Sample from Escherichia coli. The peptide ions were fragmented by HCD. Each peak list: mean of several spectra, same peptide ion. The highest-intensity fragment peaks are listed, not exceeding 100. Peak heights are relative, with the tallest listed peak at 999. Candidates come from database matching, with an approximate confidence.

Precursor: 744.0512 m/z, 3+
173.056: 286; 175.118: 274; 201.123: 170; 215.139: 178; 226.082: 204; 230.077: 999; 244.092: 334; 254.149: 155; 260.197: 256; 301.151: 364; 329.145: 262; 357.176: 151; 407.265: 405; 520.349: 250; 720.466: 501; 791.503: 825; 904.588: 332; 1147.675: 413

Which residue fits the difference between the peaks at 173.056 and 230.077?
Spacing 57.021 -> glycine (G), residue mass 57.021.

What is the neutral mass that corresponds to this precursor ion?
2229.132 Da, where the mass equals 3 times (m/z − 1.00728).

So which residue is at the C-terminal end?
Lysine (K)

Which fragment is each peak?
260.197 → y2 +LK
407.265 → y3 +F
520.349 → y4 +L
720.466 → y6 +SL
791.503 → y7 +A
904.588 → y8 +L
1147.675 → y10 +NE
173.056 → b2 +DG
230.077 → b3 +G
329.145 → b4 +V
301.151 → a4
201.123 → int. SL
226.082 → int. NE-H2O
244.092 → int. NE
357.176 → int. NEL

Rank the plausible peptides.
DGGVSYQNYVNELASLLFLK, probability 99%